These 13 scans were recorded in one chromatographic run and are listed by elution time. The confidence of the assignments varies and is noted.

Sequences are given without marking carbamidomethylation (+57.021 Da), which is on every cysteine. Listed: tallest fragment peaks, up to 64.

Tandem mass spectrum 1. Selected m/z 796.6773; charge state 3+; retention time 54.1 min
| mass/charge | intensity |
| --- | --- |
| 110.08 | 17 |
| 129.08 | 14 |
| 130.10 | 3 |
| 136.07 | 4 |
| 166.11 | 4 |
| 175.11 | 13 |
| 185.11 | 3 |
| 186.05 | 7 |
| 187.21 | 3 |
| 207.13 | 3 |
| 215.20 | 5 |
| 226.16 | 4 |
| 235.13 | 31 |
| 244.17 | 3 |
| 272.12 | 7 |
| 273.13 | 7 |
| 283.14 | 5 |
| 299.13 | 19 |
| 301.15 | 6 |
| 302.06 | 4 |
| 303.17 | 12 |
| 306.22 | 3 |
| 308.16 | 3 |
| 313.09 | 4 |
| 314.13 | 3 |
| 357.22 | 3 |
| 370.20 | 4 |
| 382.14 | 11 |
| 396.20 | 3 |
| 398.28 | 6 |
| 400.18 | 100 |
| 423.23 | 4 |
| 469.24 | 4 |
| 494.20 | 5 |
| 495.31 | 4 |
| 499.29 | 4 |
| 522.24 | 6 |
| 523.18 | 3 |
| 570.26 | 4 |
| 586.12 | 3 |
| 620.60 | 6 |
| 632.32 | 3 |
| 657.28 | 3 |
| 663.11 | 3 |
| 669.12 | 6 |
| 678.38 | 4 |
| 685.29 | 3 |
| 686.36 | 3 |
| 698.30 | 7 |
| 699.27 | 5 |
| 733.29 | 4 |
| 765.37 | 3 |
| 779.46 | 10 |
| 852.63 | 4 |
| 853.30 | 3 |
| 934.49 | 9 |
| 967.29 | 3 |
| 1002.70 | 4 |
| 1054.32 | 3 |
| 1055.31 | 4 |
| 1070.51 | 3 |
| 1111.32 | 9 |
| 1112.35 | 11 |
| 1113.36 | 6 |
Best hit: VDGLHYFSDDKGSDGD[Dehydrated]QTYMR
Match confidence: 45%
Alternatives: VDGLHYFSDDKGSD[Dehydrated]GDQTYMR - 35%
Same sequence; the site is what is uncertain.
Interpreted peaks (best match): immonium H at 110.08; immonium Y at 136.07; y1+ at 175.11; b2+ at 215.20; y3++ at 235.13; a3+ at 244.17; b3+ at 272.12; y2+ at 306.22; a4+ at 357.22; y3+ at 469.24; b5+ at 522.24; y4+ at 570.26; b6+ at 685.29; y5+ at 698.30; y8+ at 967.29; y9+ at 1054.32; y10+ at 1111.32

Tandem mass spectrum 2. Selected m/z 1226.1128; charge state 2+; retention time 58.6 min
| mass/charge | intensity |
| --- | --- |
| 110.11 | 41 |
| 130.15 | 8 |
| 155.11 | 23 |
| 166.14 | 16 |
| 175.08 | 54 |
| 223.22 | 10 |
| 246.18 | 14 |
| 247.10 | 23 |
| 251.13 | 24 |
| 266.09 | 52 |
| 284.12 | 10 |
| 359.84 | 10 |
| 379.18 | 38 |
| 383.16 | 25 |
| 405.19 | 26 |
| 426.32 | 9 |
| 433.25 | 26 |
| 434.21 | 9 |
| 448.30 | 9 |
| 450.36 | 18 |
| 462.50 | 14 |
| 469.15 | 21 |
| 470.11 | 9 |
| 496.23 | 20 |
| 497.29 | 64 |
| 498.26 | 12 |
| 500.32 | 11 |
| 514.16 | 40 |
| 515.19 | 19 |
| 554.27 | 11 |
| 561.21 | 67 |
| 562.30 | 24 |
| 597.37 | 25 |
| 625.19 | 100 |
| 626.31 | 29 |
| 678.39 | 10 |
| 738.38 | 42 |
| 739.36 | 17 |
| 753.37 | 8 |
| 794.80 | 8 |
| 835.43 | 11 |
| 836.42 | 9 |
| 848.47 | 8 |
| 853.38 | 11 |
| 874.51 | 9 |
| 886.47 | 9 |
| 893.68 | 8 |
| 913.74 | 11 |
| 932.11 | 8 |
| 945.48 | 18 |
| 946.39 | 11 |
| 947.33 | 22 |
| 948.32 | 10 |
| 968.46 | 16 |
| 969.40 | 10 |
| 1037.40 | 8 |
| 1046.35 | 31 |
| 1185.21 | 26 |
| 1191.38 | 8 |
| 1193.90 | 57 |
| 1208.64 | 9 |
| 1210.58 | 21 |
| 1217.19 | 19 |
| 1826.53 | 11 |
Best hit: VM[Oxidation]IHQ[Deamidated]PLGGYQGQATDIEIHAR
Match confidence: 65%
Alternatives: VM[Oxidation]IHQPLGGYQGQATDIEIHAR isolated at M+1 - 20%; VM[Oxidation]IHQPLGGYQ[Deamidated]GQATDIEIHAR - 10%
Interpreted peaks (best match): immonium H at 110.11; y1+ at 175.08; y2+ at 246.18; b2+ at 247.10; y3+ at 383.16; a4+ at 469.15; y4+ at 496.23; b4+ at 497.29; b4+ isotope at 498.26; y5+ at 625.19; y6+ at 738.38; y6+ isotope at 739.36; y7-H2O+ at 835.43; y7+ at 853.38; y19++ at 1046.35; y11+ at 1210.58; parent-H2O++ at 1217.19

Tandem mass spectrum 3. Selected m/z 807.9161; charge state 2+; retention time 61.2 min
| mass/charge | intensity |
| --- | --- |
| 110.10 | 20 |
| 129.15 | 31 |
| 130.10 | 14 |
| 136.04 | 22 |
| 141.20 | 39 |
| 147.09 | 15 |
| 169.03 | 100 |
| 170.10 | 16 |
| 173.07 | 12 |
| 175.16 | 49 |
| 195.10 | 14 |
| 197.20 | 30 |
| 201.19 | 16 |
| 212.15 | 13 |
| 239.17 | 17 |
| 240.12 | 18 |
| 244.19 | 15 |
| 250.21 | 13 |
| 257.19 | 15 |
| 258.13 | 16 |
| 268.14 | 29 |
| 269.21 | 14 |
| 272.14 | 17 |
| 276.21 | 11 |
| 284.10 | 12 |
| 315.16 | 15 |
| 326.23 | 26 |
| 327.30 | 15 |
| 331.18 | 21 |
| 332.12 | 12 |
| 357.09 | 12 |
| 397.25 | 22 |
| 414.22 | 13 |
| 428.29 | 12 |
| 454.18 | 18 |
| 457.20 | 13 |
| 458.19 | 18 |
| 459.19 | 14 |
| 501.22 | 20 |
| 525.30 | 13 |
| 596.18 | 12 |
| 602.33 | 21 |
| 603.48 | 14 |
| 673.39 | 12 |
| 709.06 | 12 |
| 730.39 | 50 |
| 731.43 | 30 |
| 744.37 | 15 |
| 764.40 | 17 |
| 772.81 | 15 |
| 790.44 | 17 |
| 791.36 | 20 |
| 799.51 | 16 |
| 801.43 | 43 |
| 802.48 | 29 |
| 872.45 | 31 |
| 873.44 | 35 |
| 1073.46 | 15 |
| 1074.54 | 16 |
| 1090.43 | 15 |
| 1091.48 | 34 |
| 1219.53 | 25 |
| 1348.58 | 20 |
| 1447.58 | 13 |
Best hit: APVEQW[Dioxidation]AAGATGLGVR
Match confidence: 90%
Interpreted peaks: a2+ at 141.20; b2+ at 169.03; y1+ at 175.16; a3+ at 240.12; b3-H2O+ at 250.21; y2-NH3+ at 257.19; b3+ at 268.14; y3+ at 331.18; b4+ at 397.25; y5+ at 501.22; b5+ at 525.30; y6+ at 602.33; y7+ at 673.39; y8+ at 730.39; y8+ isotope at 731.43; y9+ at 801.43; y10+ at 872.45; y11-NH3+ at 1073.46; y11+ at 1090.43

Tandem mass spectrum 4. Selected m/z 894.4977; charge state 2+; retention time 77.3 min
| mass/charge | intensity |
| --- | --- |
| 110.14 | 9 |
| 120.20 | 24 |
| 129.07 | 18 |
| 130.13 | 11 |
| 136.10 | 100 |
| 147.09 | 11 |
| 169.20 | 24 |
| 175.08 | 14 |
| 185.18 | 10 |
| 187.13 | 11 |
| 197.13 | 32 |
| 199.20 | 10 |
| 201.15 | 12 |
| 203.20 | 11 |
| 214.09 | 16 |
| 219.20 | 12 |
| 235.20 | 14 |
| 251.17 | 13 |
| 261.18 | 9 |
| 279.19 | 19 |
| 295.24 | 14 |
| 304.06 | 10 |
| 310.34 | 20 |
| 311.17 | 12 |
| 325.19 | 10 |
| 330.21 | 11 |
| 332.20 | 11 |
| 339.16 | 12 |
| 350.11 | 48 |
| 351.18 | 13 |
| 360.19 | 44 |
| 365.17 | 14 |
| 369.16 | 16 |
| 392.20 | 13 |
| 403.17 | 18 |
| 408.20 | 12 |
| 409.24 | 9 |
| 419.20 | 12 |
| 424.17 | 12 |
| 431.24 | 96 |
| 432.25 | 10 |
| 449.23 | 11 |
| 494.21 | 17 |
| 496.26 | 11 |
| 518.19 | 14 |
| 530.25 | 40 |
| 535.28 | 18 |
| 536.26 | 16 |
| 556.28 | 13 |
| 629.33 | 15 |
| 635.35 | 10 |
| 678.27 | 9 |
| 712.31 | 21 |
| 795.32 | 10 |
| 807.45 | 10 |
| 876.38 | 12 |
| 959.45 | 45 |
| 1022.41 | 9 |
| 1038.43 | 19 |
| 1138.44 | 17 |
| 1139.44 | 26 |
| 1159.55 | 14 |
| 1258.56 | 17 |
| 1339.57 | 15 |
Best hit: [Delta:H(2)C(2)]-LGYAVVTVPNIVSNTSK
Match confidence: 90%
Interpreted peaks: y1-H2O+ at 129.07; immonium Y at 136.10; y1+ at 147.09; a2+ at 169.20; b2+ at 197.13; a3+ at 332.20; b3+ at 360.19; a4+ at 403.17; b4+ at 431.24; b4+ isotope at 432.25; y4+ at 449.23; y5-H2O+ at 518.19; b5+ at 530.25; y5+ at 536.26; b6+ at 629.33; y6+ at 635.35; b7-H2O+ at 712.31; y9+ at 959.45; y11+ at 1159.55; y12+ at 1258.56

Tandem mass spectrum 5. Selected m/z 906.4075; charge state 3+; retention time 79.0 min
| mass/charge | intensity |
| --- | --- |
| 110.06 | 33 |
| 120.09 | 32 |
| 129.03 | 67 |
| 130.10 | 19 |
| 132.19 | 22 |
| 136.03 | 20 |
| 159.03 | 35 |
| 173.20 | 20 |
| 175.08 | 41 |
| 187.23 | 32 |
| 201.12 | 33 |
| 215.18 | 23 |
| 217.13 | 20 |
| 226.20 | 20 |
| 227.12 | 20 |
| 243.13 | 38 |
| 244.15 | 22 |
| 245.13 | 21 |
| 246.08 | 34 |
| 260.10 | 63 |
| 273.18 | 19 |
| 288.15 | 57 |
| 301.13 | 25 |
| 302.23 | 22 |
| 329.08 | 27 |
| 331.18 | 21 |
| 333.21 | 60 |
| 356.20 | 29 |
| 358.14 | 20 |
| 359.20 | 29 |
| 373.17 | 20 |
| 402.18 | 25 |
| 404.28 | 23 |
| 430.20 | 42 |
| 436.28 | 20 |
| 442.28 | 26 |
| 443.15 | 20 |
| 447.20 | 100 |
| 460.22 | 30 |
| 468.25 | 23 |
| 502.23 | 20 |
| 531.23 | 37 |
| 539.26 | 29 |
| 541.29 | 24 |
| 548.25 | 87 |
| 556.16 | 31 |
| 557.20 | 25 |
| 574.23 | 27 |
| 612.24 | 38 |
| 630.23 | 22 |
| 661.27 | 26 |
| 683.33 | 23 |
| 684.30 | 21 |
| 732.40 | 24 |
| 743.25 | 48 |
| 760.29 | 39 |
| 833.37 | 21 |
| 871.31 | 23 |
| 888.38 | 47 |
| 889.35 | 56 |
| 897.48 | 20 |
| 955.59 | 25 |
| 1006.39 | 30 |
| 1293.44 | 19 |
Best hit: TWN[Deamidated]GFTVFNDQITADCYAAHTQR
Match confidence: 90%
Interpreted peaks: immonium H at 110.06; immonium F at 120.09; immonium Y at 136.03; immonium W at 159.03; y1+ at 175.08; a2+ at 260.10; b2+ at 288.15; y3+ at 404.28; b4+ at 460.22; y4+ at 541.29; y5+ at 612.24; y6+ at 683.33; y8+ at 1006.39; y11+ at 1293.44

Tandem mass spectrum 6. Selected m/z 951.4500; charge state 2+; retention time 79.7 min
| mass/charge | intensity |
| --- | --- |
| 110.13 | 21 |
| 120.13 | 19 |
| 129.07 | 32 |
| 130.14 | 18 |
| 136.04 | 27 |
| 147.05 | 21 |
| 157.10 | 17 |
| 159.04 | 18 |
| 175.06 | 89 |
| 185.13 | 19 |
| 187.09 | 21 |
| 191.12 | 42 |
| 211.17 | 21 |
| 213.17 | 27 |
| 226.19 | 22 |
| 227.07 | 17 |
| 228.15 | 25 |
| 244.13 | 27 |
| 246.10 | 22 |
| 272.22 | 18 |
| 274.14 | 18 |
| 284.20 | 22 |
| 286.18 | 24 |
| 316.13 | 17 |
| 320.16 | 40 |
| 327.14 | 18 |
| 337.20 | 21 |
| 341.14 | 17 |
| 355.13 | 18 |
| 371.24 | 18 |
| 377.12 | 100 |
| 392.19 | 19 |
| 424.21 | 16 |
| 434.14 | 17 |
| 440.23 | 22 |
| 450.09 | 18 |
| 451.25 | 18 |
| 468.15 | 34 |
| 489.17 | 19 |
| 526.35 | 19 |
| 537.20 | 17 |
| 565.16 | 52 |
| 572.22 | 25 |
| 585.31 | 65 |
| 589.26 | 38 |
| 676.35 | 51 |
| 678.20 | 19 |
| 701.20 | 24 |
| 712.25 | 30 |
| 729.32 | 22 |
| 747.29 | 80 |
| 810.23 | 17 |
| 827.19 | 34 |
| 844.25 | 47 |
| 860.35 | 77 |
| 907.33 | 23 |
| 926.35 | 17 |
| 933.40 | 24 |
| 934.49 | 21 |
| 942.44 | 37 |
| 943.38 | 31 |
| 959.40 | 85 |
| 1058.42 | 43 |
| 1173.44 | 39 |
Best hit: KGEMNFDVVIASPDAMR and a sodium ion in place of a proton (+21.982 Da), position not fixed by the fragments
Match confidence: 90%
Interpreted peaks: immonium F at 120.13; y1-H2O+ at 157.10; y1+ at 175.06; b3-NH3+ at 320.16; b3+ at 337.20; y3+ at 377.12; a4+ at 440.23; b4-H2O+ at 450.09; b4+ at 468.15; b5-NH3+ at 565.16; y5-NH3+ at 572.22; y5+ at 589.26; y6+ at 676.35; a6+ at 701.20; b6-NH3+ at 712.25; b6+ at 729.32; y7+ at 747.29; b7-NH3+ at 827.19; b7+ at 844.25; y8+ at 860.35; b8-NH3+ at 926.35; parent-H2O++ at 942.44; y9+ at 959.40; y10+ at 1058.42; y11+ at 1173.44

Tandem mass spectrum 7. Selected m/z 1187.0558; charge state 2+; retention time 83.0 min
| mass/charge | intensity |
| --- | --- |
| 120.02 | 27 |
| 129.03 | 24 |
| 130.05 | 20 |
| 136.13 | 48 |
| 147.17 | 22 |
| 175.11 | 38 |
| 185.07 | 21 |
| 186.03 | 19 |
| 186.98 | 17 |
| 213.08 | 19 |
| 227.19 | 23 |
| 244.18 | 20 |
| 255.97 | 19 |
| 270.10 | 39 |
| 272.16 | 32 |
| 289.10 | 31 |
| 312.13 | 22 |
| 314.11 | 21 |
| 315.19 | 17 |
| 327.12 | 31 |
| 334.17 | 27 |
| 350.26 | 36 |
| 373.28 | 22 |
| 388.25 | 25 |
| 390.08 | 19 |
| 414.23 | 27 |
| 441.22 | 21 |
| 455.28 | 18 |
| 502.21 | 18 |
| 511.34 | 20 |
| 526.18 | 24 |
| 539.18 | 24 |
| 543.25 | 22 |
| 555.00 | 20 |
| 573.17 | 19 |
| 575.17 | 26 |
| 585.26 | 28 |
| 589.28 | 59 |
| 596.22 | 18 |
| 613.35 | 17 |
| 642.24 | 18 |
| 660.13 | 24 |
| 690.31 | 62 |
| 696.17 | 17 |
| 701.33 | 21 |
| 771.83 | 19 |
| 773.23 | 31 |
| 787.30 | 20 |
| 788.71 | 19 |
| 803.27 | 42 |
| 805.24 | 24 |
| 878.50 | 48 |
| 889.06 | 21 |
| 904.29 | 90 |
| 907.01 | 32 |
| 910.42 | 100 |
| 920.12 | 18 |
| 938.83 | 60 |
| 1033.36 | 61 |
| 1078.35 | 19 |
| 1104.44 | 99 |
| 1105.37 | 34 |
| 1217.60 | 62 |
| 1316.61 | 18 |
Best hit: YEGFGPN[Deamidated]GSM[Oxidation]VIAETLTSNVNR
Match confidence: 80%
Interpreted peaks: immonium F at 120.02; y1+ at 175.11; y2+ at 289.10; b3+ at 350.26; y3+ at 388.25; y4+ at 502.21; a5+ at 526.18; y5+ at 589.28; y6+ at 690.31; y7+ at 803.27; b8-H2O+ at 805.24; y8+ at 904.29; b9+ or y17++ at 910.42; y18++ at 938.83; y9+ at 1033.36; y10+ at 1104.44; y10+ isotope at 1105.37; y11+ at 1217.60; y12+ at 1316.61

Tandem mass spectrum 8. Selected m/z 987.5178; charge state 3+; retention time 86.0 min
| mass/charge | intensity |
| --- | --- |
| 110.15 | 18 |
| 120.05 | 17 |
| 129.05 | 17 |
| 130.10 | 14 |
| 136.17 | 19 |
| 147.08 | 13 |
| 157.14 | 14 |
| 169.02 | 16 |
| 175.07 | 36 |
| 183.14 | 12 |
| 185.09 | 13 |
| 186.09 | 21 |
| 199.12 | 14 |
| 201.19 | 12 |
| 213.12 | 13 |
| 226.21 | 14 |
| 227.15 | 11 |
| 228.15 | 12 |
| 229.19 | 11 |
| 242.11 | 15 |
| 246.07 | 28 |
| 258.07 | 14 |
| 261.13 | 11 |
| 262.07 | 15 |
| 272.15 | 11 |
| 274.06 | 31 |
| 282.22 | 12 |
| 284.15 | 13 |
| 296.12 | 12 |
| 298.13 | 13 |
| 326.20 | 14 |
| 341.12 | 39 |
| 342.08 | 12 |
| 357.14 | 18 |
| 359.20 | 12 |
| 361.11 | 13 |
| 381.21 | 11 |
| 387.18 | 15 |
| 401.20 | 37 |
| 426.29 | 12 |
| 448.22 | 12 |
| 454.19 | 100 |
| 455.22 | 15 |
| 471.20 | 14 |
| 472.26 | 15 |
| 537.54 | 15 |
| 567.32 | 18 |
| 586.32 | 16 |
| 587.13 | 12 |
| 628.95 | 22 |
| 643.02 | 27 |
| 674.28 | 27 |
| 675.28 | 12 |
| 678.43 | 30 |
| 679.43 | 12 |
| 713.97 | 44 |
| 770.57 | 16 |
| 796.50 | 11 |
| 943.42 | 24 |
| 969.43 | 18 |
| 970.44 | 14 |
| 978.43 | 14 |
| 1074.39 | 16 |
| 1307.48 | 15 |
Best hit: unidentified

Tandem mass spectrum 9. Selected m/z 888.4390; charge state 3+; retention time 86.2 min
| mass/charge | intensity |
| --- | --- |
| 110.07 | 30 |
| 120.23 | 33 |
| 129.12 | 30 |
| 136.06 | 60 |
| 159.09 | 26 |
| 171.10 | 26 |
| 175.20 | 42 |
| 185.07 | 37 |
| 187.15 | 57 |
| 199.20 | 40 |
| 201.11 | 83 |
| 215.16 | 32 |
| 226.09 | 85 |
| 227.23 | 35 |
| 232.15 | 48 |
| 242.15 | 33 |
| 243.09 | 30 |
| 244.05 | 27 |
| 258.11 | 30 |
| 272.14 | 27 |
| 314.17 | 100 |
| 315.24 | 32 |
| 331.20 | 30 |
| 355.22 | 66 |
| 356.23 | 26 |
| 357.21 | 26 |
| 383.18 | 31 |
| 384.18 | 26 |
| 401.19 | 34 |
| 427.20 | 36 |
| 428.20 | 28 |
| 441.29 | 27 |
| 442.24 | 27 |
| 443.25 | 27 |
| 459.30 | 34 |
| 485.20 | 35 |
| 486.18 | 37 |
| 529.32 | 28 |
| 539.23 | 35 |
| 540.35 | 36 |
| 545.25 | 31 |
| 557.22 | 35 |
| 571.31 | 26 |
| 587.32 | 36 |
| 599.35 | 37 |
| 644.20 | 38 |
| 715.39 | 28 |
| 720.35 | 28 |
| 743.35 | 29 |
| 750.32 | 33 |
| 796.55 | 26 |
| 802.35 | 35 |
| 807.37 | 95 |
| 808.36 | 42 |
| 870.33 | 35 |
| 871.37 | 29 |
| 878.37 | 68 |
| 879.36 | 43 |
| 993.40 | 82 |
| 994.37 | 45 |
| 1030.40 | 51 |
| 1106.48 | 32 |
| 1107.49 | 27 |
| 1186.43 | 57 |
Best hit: DKDWVVVGATPQEMLDAGYQQVGR isolated at M+1
Match confidence: 99%
Interpreted peaks: immonium Y at 136.06; immonium W at 159.09; y1+ at 175.20; b2-H2O+ at 226.09; y2+ at 232.15; y3+ at 331.20; y4-H2O+ or b8-H2O++ at 441.29; y4-NH3+ at 442.24; y4+ at 459.30; b4+ at 545.25; y5+ at 587.32; b5+ at 644.20; a6+ at 715.39; b6+ at 743.35; y6+ at 750.32; y14++ at 796.55; y7+ at 807.37; y7+ isotope at 808.36; y8+ at 878.37; y8+ isotope at 879.36; y9+ at 993.40; y9+ isotope at 994.37; y10+ at 1106.48; y10+ isotope at 1107.49

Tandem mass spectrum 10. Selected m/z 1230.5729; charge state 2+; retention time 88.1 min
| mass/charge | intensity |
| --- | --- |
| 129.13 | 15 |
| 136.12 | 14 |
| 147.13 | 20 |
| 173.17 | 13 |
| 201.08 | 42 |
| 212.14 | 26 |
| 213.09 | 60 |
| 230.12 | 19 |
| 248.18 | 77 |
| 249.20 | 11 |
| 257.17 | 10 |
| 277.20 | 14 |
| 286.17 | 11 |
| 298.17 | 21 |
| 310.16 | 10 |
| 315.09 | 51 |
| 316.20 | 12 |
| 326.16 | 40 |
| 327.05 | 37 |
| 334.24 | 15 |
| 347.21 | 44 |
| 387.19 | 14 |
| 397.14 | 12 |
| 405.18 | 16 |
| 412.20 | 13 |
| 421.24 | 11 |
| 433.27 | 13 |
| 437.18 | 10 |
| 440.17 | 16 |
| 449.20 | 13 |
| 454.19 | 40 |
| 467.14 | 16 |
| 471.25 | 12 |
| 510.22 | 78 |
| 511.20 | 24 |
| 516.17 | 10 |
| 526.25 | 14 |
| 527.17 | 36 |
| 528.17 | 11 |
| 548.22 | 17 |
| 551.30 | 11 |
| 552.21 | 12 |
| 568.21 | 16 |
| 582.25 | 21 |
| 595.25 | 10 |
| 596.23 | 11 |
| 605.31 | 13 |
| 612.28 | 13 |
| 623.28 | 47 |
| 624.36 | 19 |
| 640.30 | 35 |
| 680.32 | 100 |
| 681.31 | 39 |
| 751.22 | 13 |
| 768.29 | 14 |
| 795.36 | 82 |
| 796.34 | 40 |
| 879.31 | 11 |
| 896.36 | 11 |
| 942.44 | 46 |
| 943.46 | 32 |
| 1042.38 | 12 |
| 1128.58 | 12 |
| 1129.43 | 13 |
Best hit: AENPDIQQFECSVFN[Deamidated]GIYVTK
Match confidence: 65%
Interpreted peaks: y1-H2O+ at 129.13; immonium Y at 136.12; y1+ at 147.13; a2+ at 173.17; b2+ at 201.08; y2-H2O+ at 230.12; y2+ at 248.18; b3-NH3+ at 298.17; b3+ at 315.09; y3+ at 347.21; b4+ at 412.20; y4+ at 510.22; y4+ isotope at 511.20; b5+ at 527.17; b5+ isotope at 528.17; y5-H2O+ at 605.31; a6+ at 612.28; y5+ at 623.28; y5+ isotope at 624.36; b6+ at 640.30; y6+ at 680.32; y6+ isotope at 681.31; b7-NH3+ at 751.22; b7+ at 768.29; y7+ at 795.36; y7+ isotope at 796.34; b8-NH3+ at 879.31; b8+ at 896.36; y8+ at 942.44; y8+ isotope at 943.46; y10+ at 1128.58

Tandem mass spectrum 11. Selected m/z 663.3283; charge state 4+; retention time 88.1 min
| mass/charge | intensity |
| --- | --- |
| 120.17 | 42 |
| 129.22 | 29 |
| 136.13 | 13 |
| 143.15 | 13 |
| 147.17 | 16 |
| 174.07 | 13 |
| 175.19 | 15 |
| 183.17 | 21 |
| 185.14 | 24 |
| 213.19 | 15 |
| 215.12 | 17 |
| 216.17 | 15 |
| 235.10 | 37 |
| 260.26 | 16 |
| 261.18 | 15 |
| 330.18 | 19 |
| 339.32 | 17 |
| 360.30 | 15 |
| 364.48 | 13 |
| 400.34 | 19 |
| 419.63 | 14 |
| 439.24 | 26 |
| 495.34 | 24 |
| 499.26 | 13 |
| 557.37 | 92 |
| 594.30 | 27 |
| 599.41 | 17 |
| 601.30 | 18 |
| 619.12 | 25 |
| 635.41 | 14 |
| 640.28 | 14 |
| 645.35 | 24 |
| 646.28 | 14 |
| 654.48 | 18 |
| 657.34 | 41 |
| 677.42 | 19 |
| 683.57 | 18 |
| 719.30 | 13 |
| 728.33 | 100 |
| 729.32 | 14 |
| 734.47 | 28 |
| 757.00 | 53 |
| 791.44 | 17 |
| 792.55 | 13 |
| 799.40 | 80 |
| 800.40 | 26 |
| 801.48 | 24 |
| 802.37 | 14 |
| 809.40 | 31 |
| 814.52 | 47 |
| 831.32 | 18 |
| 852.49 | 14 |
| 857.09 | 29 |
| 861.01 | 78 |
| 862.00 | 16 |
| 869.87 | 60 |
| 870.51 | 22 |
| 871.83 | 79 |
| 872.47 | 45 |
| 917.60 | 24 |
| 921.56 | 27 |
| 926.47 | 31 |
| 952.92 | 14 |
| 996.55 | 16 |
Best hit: HPLFVTNVDDTRLDDIAAW[Dioxidation]TYR
Match confidence: 90%
Interpreted peaks: immonium F at 120.17; immonium Y at 136.13; y1+ at 175.19; b2+ at 235.10; b3-H2O+ at 330.18; y6++ at 400.34; y3+ at 439.24; b4+ at 495.34; b5+ at 594.30; y4-NH3+ at 640.28; y4+ at 657.34; b6-H2O+ at 677.42; y5+ at 728.33; y5+ isotope at 729.32; y12++ at 757.00; b7-H2O+ at 791.44; y6+ at 799.40; y6+ isotope at 800.40; b7+ at 809.40; y13++ at 814.52; b15-H2O++ at 861.01; b15++ at 869.87; y14++ at 871.83; b16-H2O++ at 917.60; y15++ at 921.56; b16++ at 926.47

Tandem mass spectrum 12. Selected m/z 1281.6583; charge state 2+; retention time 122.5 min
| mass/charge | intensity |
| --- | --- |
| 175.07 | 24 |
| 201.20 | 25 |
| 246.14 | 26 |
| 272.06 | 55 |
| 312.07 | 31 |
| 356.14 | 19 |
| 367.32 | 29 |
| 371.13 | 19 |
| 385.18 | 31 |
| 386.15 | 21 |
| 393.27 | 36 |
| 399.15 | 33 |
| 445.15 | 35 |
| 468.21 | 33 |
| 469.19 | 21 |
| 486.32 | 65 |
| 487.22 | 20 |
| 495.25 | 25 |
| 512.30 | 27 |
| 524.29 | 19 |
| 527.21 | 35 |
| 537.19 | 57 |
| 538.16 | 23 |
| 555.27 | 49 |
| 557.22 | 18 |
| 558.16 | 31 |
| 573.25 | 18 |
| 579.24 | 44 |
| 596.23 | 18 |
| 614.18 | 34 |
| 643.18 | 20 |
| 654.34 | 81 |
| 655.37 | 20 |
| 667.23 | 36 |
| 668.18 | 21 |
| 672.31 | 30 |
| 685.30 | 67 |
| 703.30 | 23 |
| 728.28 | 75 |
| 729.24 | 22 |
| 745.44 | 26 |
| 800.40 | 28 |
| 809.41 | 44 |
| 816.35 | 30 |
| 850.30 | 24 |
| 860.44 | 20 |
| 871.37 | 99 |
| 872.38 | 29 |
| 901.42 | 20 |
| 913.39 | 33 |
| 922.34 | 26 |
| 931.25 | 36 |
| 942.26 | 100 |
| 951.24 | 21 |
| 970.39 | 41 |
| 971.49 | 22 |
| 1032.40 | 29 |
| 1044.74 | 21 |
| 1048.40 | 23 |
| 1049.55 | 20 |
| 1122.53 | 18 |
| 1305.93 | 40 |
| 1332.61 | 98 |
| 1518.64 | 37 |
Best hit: [Acetyl]-WTSQSALDLGEPLSLITESVFAR
Match confidence: 90%
Interpreted peaks: y1+ at 175.07; a1+ at 201.20; y2+ at 246.14; b2-H2O+ at 312.07; y3+ at 393.27; b3-H2O+ at 399.15; b4-H2O+ at 527.21; y5+ at 579.24; b5-H2O+ at 614.18; y12++ at 667.23; b6-H2O+ at 685.30; b6+ at 703.30; y7+ at 809.41; b7+ at 816.35; b8-H2O+ at 913.39; y8+ at 922.34; b8+ at 931.25; y10+ at 1122.53; y12+ at 1332.61; y14+ at 1518.64

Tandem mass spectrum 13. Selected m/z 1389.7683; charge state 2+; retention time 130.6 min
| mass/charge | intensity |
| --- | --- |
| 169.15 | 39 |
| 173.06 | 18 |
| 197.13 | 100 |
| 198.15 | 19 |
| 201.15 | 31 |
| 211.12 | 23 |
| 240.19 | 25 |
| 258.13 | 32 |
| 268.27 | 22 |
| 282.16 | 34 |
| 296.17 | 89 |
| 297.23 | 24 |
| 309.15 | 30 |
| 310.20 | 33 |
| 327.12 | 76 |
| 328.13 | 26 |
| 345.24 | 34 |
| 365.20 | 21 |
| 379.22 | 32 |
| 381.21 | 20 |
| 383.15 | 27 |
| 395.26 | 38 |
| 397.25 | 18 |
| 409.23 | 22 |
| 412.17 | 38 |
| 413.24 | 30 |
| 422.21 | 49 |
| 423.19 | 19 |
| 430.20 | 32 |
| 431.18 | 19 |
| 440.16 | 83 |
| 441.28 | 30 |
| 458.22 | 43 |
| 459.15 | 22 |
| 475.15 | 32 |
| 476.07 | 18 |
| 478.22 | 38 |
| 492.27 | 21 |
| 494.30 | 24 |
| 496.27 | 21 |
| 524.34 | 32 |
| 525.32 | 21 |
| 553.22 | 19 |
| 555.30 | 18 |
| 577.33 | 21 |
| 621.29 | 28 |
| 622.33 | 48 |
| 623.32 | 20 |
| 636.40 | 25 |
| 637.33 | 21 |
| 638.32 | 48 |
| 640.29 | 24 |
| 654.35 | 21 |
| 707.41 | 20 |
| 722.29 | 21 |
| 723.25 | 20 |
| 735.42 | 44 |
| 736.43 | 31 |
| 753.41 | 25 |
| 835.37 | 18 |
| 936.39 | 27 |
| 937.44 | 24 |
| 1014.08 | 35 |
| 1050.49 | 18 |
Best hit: SLGSLPVVPLALENPIELTLTEW[Dioxidation]VR
Match confidence: 85%
Interpreted peaks: a2+ at 173.06; b2+ at 201.15; b3-H2O+ at 240.19; b3+ at 258.13; b4-H2O+ at 327.12; b4+ at 345.24; b5-H2O+ at 440.16; b5-H2O+ isotope at 441.28; b5+ at 458.22; y3+ at 492.27; b6+ at 555.30; y4+ at 621.29; b7-H2O+ at 636.40; b7+ at 654.35; y5+ at 722.29; b8-H2O+ at 735.42; b8+ at 753.41; y6+ at 835.37; y7+ at 936.39

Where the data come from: The sample was taken from Salmonella phage SPN3US. Experimental condition: material: cells; medium: M9CA medium with glucose. Digested with trypsin. The instrument was Orbitrap Fusion Lumos. The fragment scans are low resolution (about ±0.5 m/z).